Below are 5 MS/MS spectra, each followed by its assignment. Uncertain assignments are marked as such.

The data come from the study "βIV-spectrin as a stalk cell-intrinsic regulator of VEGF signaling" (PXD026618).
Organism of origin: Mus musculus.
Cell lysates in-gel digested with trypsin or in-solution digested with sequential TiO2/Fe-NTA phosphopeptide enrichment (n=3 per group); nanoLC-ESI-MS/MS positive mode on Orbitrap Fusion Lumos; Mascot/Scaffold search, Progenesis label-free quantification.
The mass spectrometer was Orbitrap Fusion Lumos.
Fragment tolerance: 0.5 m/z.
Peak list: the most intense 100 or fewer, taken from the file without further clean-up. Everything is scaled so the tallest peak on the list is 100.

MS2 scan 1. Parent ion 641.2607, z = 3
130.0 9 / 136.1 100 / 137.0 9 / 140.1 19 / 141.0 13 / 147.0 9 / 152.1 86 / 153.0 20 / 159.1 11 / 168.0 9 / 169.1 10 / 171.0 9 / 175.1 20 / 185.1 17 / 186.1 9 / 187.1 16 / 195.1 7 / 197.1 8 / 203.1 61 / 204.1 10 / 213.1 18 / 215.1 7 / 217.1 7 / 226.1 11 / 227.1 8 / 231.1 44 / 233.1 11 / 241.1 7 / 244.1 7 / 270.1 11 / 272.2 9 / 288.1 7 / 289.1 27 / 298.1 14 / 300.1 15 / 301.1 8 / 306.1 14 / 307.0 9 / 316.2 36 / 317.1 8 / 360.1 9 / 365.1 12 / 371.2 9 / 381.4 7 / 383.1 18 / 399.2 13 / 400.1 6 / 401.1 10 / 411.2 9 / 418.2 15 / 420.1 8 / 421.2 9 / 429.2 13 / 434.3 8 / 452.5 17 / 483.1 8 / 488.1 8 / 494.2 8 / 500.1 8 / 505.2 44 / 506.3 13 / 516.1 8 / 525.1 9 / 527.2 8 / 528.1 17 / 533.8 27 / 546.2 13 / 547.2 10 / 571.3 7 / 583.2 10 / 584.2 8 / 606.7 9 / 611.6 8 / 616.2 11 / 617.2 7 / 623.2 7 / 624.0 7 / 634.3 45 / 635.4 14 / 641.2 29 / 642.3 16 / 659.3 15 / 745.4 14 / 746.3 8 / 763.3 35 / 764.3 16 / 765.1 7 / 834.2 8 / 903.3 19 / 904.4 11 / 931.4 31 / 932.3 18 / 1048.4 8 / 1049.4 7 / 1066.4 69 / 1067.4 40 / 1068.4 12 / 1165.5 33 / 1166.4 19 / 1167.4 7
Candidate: TEEGEIVYS(ph)AEESENR
Confidence: very high, 99%
Peak labels: y1 at 175.1, y2 at 289.1, y3 at 418.2, y4 at 505.2, y5 at 634.3, y6 at 763.3, y7 at 834.2, b2 at 231.1, b3 at 360.1, b5 at 546.2, b6 at 659.3, y3-NH3 at 401.1, y4-NH3 at 488.1, y5-H2O at 616.2, y9-H3PO4 2+ at 533.8, y10-H3PO4 at 1165.5, b2-H2O at 213.1, b4-H2O at 399.2, b5-H2O at 528.1, b10-H2O 2+ at 571.3, a2 at 203.1, imm Y at 136.1, y4 isotope at 506.3, y5 isotope at 635.4, y6 isotope at 764.3, y10-H3PO4 isotope at 1166.4

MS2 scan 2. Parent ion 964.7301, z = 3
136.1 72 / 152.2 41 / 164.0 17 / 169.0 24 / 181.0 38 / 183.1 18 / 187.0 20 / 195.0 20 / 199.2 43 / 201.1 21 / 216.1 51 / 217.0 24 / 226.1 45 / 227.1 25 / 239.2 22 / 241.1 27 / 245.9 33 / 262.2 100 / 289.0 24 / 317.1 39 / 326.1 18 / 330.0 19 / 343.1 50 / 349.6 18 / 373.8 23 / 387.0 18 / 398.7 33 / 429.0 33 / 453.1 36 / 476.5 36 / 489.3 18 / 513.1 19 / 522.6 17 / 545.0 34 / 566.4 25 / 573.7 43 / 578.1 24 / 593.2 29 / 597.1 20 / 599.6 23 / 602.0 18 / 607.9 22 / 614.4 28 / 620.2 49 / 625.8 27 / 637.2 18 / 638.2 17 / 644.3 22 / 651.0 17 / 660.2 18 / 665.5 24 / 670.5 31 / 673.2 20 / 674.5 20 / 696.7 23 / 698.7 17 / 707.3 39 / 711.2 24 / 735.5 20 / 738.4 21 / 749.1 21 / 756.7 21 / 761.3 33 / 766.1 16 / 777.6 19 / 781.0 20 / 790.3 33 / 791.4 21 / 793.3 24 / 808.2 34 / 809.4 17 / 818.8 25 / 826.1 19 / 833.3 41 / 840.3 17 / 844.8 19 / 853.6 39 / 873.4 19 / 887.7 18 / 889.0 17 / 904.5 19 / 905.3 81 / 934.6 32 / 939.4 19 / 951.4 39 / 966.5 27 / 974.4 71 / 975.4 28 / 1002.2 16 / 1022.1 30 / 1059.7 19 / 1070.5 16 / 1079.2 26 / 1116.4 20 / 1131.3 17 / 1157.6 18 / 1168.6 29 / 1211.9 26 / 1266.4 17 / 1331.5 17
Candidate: SQTPQLHFLDT(ph)DDEIS(ph)PTSWGDSR
Confidence: high, 95%
Peak labels: y2 at 262.2, y5 at 620.2, y6 at 707.3, y7 at 808.2, y8 at 905.3, b2 at 216.1, b3 at 317.1, b8 at 939.4, y9-H3PO4 at 974.4, y18-H3PO4 2+ at 1070.5, b6-H2O at 637.2, b11-H3PO4 2+ at 625.8, a3 at 289.0, b13 2+ or y7-H2O at 790.3, b11-NH3 or y12-H3PO4 at 1331.5, y7 isotope at 809.4, y9-H3PO4 isotope at 975.4

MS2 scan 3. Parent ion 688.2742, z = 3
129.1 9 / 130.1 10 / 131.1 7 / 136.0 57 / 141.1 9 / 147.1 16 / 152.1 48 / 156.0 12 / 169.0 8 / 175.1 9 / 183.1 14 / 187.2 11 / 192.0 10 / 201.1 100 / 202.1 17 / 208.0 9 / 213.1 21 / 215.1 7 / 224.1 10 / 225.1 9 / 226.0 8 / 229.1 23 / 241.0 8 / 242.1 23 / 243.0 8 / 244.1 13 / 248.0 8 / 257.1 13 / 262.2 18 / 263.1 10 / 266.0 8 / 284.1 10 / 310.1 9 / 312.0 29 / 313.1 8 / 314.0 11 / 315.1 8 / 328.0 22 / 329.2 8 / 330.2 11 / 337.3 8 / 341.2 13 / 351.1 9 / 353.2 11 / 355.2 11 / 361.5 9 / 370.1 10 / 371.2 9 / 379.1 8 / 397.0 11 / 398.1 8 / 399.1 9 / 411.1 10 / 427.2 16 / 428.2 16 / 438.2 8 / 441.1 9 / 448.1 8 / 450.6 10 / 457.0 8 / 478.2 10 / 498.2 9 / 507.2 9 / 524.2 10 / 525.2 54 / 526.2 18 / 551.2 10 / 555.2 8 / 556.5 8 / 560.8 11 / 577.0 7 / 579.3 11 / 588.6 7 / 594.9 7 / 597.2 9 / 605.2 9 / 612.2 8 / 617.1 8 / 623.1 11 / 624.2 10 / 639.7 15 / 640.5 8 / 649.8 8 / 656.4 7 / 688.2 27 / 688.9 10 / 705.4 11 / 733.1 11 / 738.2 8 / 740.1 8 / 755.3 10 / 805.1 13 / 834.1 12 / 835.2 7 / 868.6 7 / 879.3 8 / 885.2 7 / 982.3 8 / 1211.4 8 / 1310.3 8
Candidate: DLDPDVVT(ph)EDEDDPGSHK
Confidence: very high, 99%
Peak labels: y1 at 147.1, y2 at 284.1, y4 at 428.2, y5 at 525.2, y7 at 755.3, b2 at 229.1, b4 at 441.1, y1-H2O at 129.1, y1-NH3 at 130.1, y5-H2O at 507.2, y7-NH3 at 738.2, y11-H3PO4 at 1211.4, y16-H3PO4 2+ at 868.6, a2 at 201.1, y5 isotope at 526.2

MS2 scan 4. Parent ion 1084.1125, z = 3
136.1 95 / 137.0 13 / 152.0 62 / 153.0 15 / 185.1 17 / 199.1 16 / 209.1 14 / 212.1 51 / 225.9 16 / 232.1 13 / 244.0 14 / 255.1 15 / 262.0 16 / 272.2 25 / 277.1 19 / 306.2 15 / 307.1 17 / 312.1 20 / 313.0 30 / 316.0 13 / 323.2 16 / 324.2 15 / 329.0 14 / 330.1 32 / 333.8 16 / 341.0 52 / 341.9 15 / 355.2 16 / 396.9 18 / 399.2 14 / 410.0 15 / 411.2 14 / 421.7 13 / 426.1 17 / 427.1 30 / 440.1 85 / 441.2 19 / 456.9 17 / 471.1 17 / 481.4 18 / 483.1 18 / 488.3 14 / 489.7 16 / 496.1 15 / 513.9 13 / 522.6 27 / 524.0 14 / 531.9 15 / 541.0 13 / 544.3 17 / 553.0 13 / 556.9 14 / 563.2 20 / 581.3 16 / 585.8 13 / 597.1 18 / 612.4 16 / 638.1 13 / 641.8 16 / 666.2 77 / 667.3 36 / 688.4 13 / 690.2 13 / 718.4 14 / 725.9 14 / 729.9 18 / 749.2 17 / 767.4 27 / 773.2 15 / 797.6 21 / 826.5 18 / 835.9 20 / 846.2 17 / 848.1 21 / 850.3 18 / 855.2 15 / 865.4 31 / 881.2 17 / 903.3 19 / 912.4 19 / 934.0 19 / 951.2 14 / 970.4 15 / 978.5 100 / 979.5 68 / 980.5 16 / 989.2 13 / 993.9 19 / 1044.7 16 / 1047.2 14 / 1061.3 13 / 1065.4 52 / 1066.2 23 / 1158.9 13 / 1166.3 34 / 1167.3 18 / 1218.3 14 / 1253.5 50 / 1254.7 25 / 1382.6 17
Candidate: not identified

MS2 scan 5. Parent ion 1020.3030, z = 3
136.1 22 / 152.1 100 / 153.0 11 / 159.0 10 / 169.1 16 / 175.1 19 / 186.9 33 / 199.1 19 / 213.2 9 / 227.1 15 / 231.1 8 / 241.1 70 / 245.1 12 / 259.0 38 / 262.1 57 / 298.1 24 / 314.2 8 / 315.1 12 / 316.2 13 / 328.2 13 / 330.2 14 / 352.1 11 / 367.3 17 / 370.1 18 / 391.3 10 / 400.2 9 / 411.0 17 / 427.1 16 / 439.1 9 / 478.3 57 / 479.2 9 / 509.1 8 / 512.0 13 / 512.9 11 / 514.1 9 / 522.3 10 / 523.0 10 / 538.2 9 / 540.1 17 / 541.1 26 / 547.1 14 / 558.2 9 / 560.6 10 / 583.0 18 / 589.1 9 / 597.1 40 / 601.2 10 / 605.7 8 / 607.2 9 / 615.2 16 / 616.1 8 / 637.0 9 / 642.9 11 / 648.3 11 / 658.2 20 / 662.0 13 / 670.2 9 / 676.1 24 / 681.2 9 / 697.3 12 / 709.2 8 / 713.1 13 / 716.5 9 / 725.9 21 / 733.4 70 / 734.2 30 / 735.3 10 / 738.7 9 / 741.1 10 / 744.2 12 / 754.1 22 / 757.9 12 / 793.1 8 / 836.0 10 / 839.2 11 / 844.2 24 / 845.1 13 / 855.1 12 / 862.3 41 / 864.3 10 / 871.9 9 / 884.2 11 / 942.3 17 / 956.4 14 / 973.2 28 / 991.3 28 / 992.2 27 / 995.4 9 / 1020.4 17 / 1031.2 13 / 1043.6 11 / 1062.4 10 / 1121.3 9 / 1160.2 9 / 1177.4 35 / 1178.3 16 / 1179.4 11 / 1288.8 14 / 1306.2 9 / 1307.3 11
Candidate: unidentified